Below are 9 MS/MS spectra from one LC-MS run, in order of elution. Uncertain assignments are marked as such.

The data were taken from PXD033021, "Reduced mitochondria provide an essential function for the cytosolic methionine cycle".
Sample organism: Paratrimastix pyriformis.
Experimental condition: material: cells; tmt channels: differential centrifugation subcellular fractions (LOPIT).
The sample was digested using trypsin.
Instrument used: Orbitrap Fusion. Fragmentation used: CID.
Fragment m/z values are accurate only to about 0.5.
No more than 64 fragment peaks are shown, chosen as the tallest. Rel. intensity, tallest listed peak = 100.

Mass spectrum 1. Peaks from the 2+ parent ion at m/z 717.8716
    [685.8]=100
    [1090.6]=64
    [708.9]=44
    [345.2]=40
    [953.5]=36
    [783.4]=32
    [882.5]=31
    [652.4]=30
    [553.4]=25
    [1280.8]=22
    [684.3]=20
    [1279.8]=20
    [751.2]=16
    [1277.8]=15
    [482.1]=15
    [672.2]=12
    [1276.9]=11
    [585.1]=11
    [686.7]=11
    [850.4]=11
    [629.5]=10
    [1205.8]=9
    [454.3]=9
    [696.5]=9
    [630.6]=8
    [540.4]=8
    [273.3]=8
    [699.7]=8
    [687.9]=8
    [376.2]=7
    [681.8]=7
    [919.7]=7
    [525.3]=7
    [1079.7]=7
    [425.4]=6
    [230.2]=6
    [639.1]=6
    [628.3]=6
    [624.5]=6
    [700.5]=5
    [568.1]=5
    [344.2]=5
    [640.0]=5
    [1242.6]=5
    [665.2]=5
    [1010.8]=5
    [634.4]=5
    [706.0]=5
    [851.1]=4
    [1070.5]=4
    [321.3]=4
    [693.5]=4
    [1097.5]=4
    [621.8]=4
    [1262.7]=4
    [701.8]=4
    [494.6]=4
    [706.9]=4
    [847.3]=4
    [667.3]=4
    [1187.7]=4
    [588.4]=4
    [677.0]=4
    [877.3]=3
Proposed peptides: {"[TMT6plex]-DHAVVVC[Carbamidomethyl]SYR": "firm, 99%"}
PTMs: a TMT 6/10/11-plex tag on the N-terminus and carbamidomethylation on C7; Formula: C59[13C]4H100N17[15N]O18S; Error: -0.1 ppm
Interpreted peaks: 345.2 [b1], 425.4 [y3], 454.3 [a2], 482.1 [b2], 525.3 [a3], 540.4 [b8-H2O++], 553.4 [b3], 568.1 [y4-NH3], 585.1 [y4], 624.5 [a4], 634.4 [b4-H2O], 652.4 [b4], 667.3 [y5-NH3], 684.3 [y5], 708.9 [precursor-H2O++], 783.4 [y6], 850.4 [b6], 882.5 [y7], 953.5 [y8], 1090.6 [y9], 1097.5 [b8], 1242.6 [b9-H2O]

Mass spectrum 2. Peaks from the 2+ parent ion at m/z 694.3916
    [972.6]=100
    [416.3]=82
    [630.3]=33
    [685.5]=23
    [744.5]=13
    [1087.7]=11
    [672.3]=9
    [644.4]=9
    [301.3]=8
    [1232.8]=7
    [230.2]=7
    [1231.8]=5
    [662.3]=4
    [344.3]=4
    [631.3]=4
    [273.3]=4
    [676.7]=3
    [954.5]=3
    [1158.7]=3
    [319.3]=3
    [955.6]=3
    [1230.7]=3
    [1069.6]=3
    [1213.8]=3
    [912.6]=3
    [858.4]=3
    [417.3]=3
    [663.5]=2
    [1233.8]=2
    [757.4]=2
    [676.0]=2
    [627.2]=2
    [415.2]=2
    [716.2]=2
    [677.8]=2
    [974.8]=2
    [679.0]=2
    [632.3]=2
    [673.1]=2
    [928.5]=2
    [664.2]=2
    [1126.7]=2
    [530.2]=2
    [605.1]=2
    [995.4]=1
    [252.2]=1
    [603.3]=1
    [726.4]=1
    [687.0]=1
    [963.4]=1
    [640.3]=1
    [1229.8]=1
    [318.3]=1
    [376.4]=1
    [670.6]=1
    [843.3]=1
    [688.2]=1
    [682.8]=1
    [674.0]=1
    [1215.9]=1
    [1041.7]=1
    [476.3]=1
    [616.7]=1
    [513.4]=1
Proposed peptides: {"[TMT6plex]-AN[Deamidated]NTLPATLSR": "firm, 98%"}
PTMs: a TMT 6/10/11-plex tag on the N-terminus and deamidation on N2; Formula: C56[13C]4H103N16[15N]O20; Error: +1.2 ppm
Interpreted peaks: 273.3 [a1], 301.3 [b1], 416.3 [b2], 417.3 [b2 13C], 644.4 [y6], 685.5 [precursor-H2O++], 744.5 [b5], 757.4 [y7], 858.4 [y8], 912.6 [b7], 954.5 [y9-H2O], 972.6 [y9], 1069.6 [y10-H2O], 1087.7 [y10], 1213.8 [b10]

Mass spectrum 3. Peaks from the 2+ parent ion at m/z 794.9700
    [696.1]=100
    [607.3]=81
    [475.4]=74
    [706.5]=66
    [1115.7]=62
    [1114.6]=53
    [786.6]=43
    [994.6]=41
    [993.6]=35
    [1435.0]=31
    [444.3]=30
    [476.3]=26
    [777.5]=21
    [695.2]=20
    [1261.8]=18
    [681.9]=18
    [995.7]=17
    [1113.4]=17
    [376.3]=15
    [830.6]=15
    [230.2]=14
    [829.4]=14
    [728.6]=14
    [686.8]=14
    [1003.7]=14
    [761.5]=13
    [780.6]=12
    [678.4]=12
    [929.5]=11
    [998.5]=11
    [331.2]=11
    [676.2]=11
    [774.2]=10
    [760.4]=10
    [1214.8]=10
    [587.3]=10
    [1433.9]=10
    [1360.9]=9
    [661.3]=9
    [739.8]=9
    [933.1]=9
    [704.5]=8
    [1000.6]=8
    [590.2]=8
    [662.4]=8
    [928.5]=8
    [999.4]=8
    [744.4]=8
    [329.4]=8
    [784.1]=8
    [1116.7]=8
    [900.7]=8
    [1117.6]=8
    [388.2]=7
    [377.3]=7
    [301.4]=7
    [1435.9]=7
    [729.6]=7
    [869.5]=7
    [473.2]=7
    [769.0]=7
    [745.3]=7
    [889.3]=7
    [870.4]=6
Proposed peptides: {"[TMT6plex]-VGSNLQ[Deamidated]VADVK[TMT6plex]": "good, 90%", "[TMT6plex]-VGSN[Deamidated]LQVADVK[TMT6plex]": "speculative, 5%"}
These differ only in where the modification sits.
PTMs: a TMT 6/10/11-plex tag on the N-terminus, deamidation on Q6 and a TMT 6/10/11-plex tag on K11; Formula: C64[13C]8H123N15[15N]2O22; Error: +1.1 ppm
Interpreted peaks for the first candidate: 301.4 [a1], 329.4 [b1], 376.3 [y1], 473.2 [b3], 475.4 [y2], 476.3 [y2 13C], 587.3 [b4], 590.2 [y3], 661.3 [y4], 760.4 [y5], 829.4 [b6], 889.3 [y6], 900.7 [a7], 928.5 [b7], 1114.6 [b9]

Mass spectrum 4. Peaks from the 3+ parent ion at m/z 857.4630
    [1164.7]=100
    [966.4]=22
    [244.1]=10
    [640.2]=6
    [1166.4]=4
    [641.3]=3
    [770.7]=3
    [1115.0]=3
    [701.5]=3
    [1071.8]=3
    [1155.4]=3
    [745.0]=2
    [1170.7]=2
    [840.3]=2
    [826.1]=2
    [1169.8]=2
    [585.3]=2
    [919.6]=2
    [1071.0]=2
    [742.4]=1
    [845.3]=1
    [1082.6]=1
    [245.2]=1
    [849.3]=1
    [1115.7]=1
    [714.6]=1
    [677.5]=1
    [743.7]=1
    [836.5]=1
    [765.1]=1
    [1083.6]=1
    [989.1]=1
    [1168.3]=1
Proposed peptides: {"[TMT6plex]-IAM[Oxidation]TWAYSPSYGK[TMT6plex]PLSVPQ": "good, 90%"}
PTMs: a TMT 6/10/11-plex tag on the N-terminus, oxidation on M3 and a TMT 6/10/11-plex tag on K13; Formula: C114[13C]8H186N24[15N]2O32S; Error: +0.6 ppm
Interpreted peaks: 244.1 [y2], 701.5 [y11++], 745.0 [y12++], 919.6 [b6], 966.4 [b13++], 1082.6 [b7], 1083.6 [b7 13C], 1155.4 [b17-H2O++]

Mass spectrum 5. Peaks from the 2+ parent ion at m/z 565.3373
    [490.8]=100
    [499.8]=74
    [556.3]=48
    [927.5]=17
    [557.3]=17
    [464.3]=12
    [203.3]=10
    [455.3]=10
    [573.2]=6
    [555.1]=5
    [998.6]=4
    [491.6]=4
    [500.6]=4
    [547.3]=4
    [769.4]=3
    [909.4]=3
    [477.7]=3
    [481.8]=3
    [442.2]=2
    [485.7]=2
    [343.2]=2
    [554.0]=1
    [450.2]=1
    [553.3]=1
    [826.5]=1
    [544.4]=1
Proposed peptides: {"[TMT6plex]-LTLPDGTAL": "firm, 99%"}
PTMs: a TMT 6/10/11-plex tag on the N-terminus; Formula: C48[13C]4H89N10[15N]O16; Error: +0.6 ppm
Interpreted peaks: 203.3 [y2], 556.3 [precursor-H2O++], 557.3 [b3], 573.2 [y6], 826.5 [b6], 909.4 [b7-H2O], 927.5 [b7], 998.6 [b8]

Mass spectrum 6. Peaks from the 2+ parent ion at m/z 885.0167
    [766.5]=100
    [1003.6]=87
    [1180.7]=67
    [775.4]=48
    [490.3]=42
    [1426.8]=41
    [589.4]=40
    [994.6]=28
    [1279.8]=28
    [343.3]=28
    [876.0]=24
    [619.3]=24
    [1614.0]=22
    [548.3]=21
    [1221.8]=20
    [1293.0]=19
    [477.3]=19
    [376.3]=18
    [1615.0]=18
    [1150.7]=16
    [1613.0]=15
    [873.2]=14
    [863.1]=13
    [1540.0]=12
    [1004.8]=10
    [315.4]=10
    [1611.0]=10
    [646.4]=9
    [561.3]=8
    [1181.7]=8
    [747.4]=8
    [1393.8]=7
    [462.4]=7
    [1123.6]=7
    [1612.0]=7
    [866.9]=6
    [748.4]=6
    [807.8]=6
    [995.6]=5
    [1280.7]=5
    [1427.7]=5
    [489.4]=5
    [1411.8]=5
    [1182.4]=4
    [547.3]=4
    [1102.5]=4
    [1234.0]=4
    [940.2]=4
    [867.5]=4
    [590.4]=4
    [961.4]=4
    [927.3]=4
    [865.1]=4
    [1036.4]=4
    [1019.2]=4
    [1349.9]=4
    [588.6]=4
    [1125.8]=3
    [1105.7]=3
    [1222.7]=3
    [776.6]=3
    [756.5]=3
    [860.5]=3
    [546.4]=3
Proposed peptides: {"[TMT6plex]-LFVGQ[Deamidated]LDFAATK[TMT6plex]": "firm, 99%"}
PTMs: a TMT 6/10/11-plex tag on the N-terminus, deamidation on Q5 and a TMT 6/10/11-plex tag on K12; Formula: C78[13C]8H135N15[15N]2O22; Error: +0.7 ppm
Interpreted peaks: 315.4 [a1], 343.3 [b1], 376.3 [y1], 462.4 [a2], 477.3 [y2], 490.3 [b2], 548.3 [y3], 589.4 [b3], 590.4 [b3 13C], 619.3 [y4], 646.4 [b4], 747.4 [a5], 766.5 [y5], 775.4 [b5], 860.5 [a6], 876.0 [precursor-H2O++], 994.6 [y7], 995.6 [y7 13C], 1003.6 [b7], 1004.8 [b7 13C], 1105.7 [y8-H2O], 1123.6 [y8], 1150.7 [b8], 1180.7 [y9], 1181.7 [y9 13C], 1221.8 [b9], 1222.7 [b9 13C], 1279.8 [y10], 1280.7 [y10 13C], 1393.8 [b11], 1426.8 [y11], 1427.7 [y11 13C]

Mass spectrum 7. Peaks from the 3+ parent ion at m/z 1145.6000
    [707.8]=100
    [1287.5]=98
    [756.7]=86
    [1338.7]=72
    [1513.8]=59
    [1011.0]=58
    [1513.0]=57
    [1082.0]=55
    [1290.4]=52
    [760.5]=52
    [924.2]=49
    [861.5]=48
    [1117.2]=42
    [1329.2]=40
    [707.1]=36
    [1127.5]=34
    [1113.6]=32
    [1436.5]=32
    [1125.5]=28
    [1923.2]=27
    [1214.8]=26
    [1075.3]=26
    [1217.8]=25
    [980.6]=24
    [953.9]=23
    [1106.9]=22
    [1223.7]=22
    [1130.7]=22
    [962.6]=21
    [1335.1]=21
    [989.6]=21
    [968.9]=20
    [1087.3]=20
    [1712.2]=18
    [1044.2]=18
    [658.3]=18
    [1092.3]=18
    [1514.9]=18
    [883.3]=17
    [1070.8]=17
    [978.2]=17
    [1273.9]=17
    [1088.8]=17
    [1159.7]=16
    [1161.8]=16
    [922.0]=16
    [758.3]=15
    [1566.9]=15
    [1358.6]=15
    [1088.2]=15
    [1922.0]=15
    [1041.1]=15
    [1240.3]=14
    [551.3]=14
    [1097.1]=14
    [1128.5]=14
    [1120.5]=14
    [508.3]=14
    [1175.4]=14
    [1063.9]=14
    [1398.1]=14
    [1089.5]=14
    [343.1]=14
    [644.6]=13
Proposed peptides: {"[TMT6plex]-IFHEEQFGPVVPIC[Carbamidomethyl]VYNSVQTPLDFIR isolated at M+1": "tentative, 45%", "[TMT6plex]-IFHEEQ[Deamidated]FGPVVPIC[Carbamidomethyl]VYNSVQTPLDFIR": "speculative, 35%", "other": "speculative, 20%"}
Either deamidation, or the instrument picked a heavier isotope.
Interpreted peaks for the first candidate: 658.3 [b9++], 707.8 [b10++], 756.7 [b4], 760.5 [y6], 861.5 [y7], 989.6 [y8], 1011.0 [y17++], 1070.8 [y9-H2O], 1088.8 [y9], 1217.8 [b8], 1287.5 [b20++], 1513.0 [b11], 1712.2 [y14], 1922.0 [y16]

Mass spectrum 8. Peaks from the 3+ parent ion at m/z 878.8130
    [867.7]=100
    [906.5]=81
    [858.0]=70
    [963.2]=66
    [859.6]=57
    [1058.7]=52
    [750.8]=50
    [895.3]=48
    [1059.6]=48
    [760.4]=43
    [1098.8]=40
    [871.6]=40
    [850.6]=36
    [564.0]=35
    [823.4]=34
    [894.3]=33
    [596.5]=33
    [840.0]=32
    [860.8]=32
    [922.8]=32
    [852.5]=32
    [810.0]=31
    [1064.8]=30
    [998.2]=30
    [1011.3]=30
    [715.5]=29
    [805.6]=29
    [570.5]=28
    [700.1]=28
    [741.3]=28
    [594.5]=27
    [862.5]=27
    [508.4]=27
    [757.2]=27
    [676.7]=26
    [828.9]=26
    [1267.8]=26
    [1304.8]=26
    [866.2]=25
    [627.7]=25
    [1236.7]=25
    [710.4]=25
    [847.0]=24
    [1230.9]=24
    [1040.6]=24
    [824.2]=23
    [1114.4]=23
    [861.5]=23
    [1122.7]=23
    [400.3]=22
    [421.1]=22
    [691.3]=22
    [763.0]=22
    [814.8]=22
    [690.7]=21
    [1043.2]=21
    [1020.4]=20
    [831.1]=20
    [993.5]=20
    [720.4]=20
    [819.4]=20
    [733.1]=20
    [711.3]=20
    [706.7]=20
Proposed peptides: {"[TMT6plex]-AVPVTSDVSAELTQLAIN[Deamidated]SSVFR": "fair, 80%", "other": "speculative, 20%"}
Interpreted peaks: 400.3 [b2], 421.1 [y3], 508.4 [y4], 596.5 [b4], 700.1 [b12++], 710.4 [y6], 741.3 [b13-H2O++], 750.8 [b13++], 814.8 [b14++], 819.4 [y15++], 823.4 [y7], 824.2 [y7 13C], 894.3 [y8], 906.5 [b16++], 963.2 [b17++], 1020.4 [y19++ or b18++], 1230.9 [b22++], 1236.7 [y11]

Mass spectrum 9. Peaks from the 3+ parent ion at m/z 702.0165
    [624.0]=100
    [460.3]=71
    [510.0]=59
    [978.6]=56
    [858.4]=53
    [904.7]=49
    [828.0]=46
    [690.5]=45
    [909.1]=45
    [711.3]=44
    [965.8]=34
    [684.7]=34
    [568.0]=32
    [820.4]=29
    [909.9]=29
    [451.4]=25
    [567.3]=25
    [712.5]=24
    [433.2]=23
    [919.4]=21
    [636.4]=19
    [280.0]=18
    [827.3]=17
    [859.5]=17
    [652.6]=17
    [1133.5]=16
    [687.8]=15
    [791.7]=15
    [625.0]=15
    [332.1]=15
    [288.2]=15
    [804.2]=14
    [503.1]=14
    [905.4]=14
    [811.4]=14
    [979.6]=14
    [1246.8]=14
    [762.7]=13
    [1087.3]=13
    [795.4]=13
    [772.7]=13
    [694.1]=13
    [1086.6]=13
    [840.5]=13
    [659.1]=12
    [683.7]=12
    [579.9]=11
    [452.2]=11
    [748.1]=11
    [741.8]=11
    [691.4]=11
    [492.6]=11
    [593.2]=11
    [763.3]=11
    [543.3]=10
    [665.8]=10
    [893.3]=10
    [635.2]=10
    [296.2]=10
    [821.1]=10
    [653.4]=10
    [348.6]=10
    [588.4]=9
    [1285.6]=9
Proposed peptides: {"[TMT6plex]-DMNTEVVDLFMEYIR": "firm, 99%"}
PTMs: a TMT 6/10/11-plex tag on the N-terminus; Formula: C90[13C]4H147N20[15N]O29S2; Error: +2.7 ppm
Interpreted peaks: 288.2 [y2], 433.2 [y3-H2O], 451.4 [y3], 460.3 [b6++], 510.0 [b7++], 567.3 [b8++], 593.2 [y9++], 624.0 [b9++], 711.3 [y5], 712.5 [y5 13C], 763.3 [b11++], 820.4 [b5], 827.3 [b12++], 858.4 [y6], 859.5 [y6 13C], 909.1 [b13++], 919.4 [b6], 965.8 [b14++], 1086.6 [y8], 1133.5 [b8]